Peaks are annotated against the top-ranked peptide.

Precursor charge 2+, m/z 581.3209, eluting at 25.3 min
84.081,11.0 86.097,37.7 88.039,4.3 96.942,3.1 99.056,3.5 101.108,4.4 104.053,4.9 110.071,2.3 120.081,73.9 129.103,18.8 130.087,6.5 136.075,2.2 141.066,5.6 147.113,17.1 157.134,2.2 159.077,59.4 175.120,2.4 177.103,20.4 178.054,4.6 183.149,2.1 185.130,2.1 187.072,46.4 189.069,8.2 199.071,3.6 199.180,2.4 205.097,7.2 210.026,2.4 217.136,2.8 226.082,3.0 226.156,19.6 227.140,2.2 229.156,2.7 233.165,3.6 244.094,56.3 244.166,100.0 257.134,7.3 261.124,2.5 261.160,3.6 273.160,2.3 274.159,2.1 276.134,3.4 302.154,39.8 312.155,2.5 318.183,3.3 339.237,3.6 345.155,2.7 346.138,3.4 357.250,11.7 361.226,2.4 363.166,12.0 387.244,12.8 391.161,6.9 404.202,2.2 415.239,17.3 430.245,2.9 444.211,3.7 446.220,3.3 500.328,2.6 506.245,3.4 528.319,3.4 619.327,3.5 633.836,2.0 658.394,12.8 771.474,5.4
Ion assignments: 147.113 [y1] | 244.166 [y2] | 357.250 [y3] | 658.394 [y6] | 771.474 [y7] | 187.072 [b2] | 244.094 [b3] | 391.161 [b4] | 129.103 [y1-H2O] | 130.087 [y1-NH3] | 226.156 [y2-H2O] | 227.140 [y2-NH3] | 339.237 [y3-H2O] | 226.082 [b3-H2O] | 88.039 [a1] | 159.077 [a2] | 363.166 [a4] | 177.103 [int. GF-CO] | 189.069 [int. GM] | 205.097 [int. GF] | 233.165 [int. FL-CO] | 261.160 [int. FL] | 276.134 [int. AGF] | 302.154 [int. LGM] | 318.183 [int. GFL] | 415.239 [int. LGMI] | 84.081 [imm. K-NH3] | 86.097 [imm. L/I] | 101.108 [imm. K] | 104.053 [imm. M] | 120.081 [imm. F]
Assignment: DAGFLGMIIPK (prob. 99%)
Formula: C54H88N12O14S | Intensity explained: 85% | Cleavages seen: 7 of 10 | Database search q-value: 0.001 | Residues the ladder does not order: D1-A2, G6-I8

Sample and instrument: enzyme=trypsin. The fragmentation method was HCD, and the measurements were made on Q Exactive.